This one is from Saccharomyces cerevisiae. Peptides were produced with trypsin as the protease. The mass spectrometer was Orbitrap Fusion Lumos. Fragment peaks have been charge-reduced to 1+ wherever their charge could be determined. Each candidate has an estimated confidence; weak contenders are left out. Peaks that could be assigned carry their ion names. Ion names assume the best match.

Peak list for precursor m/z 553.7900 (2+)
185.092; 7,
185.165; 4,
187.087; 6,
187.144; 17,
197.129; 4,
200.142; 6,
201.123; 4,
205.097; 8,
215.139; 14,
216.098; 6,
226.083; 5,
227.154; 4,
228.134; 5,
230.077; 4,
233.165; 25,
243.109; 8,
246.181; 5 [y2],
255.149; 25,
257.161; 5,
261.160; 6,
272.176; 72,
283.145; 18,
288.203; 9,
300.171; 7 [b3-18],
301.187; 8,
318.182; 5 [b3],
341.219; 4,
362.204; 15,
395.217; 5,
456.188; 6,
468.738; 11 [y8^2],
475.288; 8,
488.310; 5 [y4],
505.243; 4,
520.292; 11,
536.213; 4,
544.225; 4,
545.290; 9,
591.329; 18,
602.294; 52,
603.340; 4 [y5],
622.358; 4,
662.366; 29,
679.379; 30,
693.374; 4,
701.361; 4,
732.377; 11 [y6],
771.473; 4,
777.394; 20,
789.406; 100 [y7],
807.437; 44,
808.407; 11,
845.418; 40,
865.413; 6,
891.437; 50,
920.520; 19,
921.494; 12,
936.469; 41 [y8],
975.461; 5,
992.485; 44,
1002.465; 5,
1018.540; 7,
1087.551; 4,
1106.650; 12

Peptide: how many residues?
10 residues in total.

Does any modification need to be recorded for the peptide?
The answer is no.

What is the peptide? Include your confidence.
GLFGEDELVK
Chance of being right: 99%
Other possibilities: none close